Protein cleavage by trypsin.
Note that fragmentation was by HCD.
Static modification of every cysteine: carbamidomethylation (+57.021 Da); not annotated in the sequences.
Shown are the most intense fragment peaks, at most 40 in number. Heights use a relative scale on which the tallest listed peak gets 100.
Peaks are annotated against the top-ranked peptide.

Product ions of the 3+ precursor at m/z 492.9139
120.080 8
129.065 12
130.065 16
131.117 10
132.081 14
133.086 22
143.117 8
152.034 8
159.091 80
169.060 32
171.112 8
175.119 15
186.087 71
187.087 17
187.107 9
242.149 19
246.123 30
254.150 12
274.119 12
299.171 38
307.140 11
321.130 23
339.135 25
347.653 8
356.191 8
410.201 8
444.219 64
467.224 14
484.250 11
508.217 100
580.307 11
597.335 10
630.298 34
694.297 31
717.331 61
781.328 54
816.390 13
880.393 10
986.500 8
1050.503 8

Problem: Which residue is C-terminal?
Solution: R (arginine).

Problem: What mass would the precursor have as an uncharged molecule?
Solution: Evaluating 3 × (m/z − 1.00728) gives 1475.720 Da.

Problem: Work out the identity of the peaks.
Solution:
143.117 internal-GL-CO
159.091 immonium W
169.060 b2-NH3
171.112 internal-GL
175.119 y1
186.087 b2
187.107 internal-VS
242.149 internal-QL
246.123 internal-SW-CO
274.119 internal-SW
299.171 b3
339.135 y5-NH3++
347.653 y5++
410.201 b4-NH3
444.219 y4-CH4SO
467.224 b5-NH3
484.250 b5
508.217 y4
580.307 b6-NH3
597.335 b6
630.298 y5-CH4SO
694.297 y5
717.331 y6-CH4SO
781.328 y6
880.393 y7
986.500 y9-CH4SO
1050.503 y9

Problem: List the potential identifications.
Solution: GQLQGLVSWGM[Oxidation]ER, probability 0.99

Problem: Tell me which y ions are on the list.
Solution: y1, y4, y5, y6, y7 and y9.

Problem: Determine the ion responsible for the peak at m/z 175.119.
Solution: m/z 175.119 is y1: the last residue (R), charge 1+.

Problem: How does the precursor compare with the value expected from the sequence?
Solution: The calculated m/z is 492.9136, so the error is +0.5 ppm.

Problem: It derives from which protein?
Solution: Kallikrein-14 (KLK14, Q9P0G3), residues 228 to 240.